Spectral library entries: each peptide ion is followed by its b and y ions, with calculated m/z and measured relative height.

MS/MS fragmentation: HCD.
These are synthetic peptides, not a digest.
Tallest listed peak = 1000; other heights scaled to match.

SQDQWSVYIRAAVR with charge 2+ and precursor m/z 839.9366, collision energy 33
1504.754 ... 60 [b13+]
732.391 ... 60 [y12++]
674.878 ... 1000 [y11++]
645.263 ... 30 [b5+]
610.849 ... 30 [y10++]
459.183 ... 80 [b4+]
416.262 ... 60 [y4+]
345.224 ... 20 [y3+]
331.125 ... 80 [b3+]
274.187 ... 20 [y2+]
216.098 ... 170 [b2+]
175.119 ... 370 [y1+]

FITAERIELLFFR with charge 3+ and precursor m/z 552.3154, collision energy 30
754.435 ... 80 [y12++]
697.893 ... 1000 [y11++]
695.424 ... 20 [y5+]
647.369 ... 80 [y10++]
611.851 ... 30 [y9++]
582.340 ... 10 [y4+]
547.329 ... 20 [y8++]
469.256 ... 10 [y3+]
261.160 ... 50 [b2+]
175.119 ... 20 [y1+]

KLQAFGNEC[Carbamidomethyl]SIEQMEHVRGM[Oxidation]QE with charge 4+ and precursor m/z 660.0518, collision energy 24
1135.520 ... 30 [b10+]
939.893 ... 50 [y15++]
888.457 ... 230 [b8+]
875.371 ... 460 [y14++]
795.356 ... 1000 [y13++]
759.415 ... 200 [b7+]
751.840 ... 360 [y12++]
732.975 ... 40 [y18+++]
695.298 ... 620 [y11++]
645.372 ... 80 [b6+]
630.777 ... 130 [y10++]
626.931 ... 30 [y15+++]
588.350 ... 200 [b5+]
583.917 ... 110 [y14+++]
530.573 ... 40 [y13+++]
501.562 ... 70 [y12+++]
444.732 ... 220 [b8++]
441.282 ... 140 [b4+]
380.211 ... 30 [b7++]
370.245 ... 140 [b3+]
276.119 ... 30 [y2+]
242.186 ... 50 [b2+]
148.060 ... 150 [y1+]

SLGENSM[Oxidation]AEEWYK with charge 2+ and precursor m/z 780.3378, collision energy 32
1359.552 ... 390 [y11+]
1302.531 ... 70 [y10+]
1173.488 ... 390 [y9+]
1064.420 ... 20 [b10+]
1059.445 ... 450 [y8+]
972.413 ... 290 [y7+]
935.378 ... 20 [b9+]
825.378 ... 760 [y6+]
754.341 ... 430 [y5+]
736.822 ... 20 [y12++]
680.280 ... 30 [y11++]
625.298 ... 560 [y4+]
588.262 ... 20 [b6+]
587.248 ... 50 [y9++]
530.226 ... 60 [y8++]
501.230 ... 40 [b5+]
496.255 ... 710 [y3+]
486.710 ... 30 [y7++]
387.187 ... 120 [b4+]
310.176 ... 920 [y2+]
258.145 ... 590 [b3+]
201.123 ... 1000 [b2+]
147.113 ... 580 [y1+]

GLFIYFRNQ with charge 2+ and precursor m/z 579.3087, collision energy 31
987.505 ... 140 [y7+]
897.498 ... 20 [b7+]
840.436 ... 360 [y6+]
727.352 ... 1000 [y5+]
594.329 ... 20 [b5+]
564.289 ... 350 [y4+]
431.265 ... 30 [b4+]
417.220 ... 90 [y3+]
364.180 ... 20 [y5++]
318.181 ... 440 [b3+]
261.119 ... 30 [y2+]
171.113 ... 120 [b2+]
147.076 ... 20 [y1+]

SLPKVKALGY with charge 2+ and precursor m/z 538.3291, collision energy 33
875.535 ... 280 [y8+]
778.482 ... 100 [y7+]
650.387 ... 180 [y6+]
551.319 ... 70 [y5+]
525.340 ... 20 [b5+]
494.813 ... 20 [y9++]
438.271 ... 1000 [y8++]
389.745 ... 30 [y7++]
239.103 ... 90 [y2+]
201.123 ... 90 [b2+]
182.081 ... 70 [y1+]

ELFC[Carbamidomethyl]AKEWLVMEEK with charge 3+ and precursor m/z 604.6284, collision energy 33
1262.645 ... 90 [y10+]
1191.608 ... 90 [y9+]
1177.571 ... 10 [b9+]
1064.487 ... 150 [b8+]
1063.513 ... 230 [y8+]
934.470 ... 230 [y7+]
878.408 ... 60 [b7+]
841.918 ... 30 [y13++]
785.376 ... 400 [y12++]
748.391 ... 390 [y6+]
711.841 ... 380 [y11++]
635.307 ... 1000 [y5+]
631.826 ... 140 [y10++]
621.270 ... 20 [b5+]
596.308 ... 120 [y9++]
536.238 ... 920 [y4+]
405.198 ... 260 [y3+]
318.157 ... 40 [y5++]
276.155 ... 430 [y2+]
268.623 ... 30 [y4++]
243.134 ... 210 [b2+]
147.113 ... 190 [y1+]

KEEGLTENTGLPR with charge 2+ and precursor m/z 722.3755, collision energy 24
1315.649 ... 750 [y12+]
1186.606 ... 1000 [y11+]
1172.579 ... 290 [b11+]
1059.495 ... 40 [b10+]
1057.564 ... 680 [y10+]
1000.542 ... 130 [y9+]
901.426 ... 50 [b8+]
887.458 ... 840 [y8+]
787.383 ... 200 [b7+]
786.410 ... 350 [y7+]
658.328 ... 250 [y12++]
657.368 ... 230 [y6+]
557.293 ... 330 [b5+]
543.325 ... 60 [y5+]
529.285 ... 90 [y10++]
444.209 ... 40 [b4+]
442.277 ... 110 [y4+]
387.187 ... 300 [b3+]
272.172 ... 480 [y2+]
258.145 ... 140 [b2+]
175.119 ... 70 [y1+]

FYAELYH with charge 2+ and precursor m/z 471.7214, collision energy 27
795.367 ... 270 [y6+]
632.304 ... 1000 [y5+]
561.267 ... 150 [y4+]
511.219 ... 10 [b4+]
432.224 ... 140 [y3+]
398.187 ... 30 [y6++]
382.176 ... 40 [b3+]
319.140 ... 300 [y2+]
311.139 ... 220 [b2+]
156.077 ... 520 [y1+]

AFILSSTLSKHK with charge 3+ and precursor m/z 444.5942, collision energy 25
1000.579 ... 30 [y9+]
887.495 ... 190 [y8+]
800.462 ... 60 [y7+]
713.430 ... 30 [y6+]
630.869 ... 120 [y11++]
612.383 ... 40 [y5+]
557.335 ... 1000 [y10++]
500.793 ... 660 [y9++]
499.299 ... 50 [y4+]
444.251 ... 300 [y8++]
400.735 ... 40 [y7++]
332.197 ... 60 [b3+]
284.172 ... 60 [y2+]
219.113 ... 320 [b2+]
147.113 ... 40 [y1+]

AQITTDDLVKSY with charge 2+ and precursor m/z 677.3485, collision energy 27
1172.616 ... 20 [b11+]
1154.594 ... 530 [y10+]
1041.510 ... 550 [y9+]
957.489 ... 60 [b9+]
940.462 ... 210 [y8+]
858.420 ... 40 [b8+]
839.415 ... 80 [y7+]
745.336 ... 20 [b7+]
724.388 ... 50 [y6+]
641.830 ... 20 [y11++]
609.361 ... 30 [y5+]
577.801 ... 40 [y10++]
496.277 ... 80 [y4+]
414.235 ... 60 [b4+]
397.208 ... 360 [y3+]
313.187 ... 160 [b3+]
269.113 ... 130 [y2+]
200.103 ... 1000 [b2+]
182.081 ... 60 [y1+]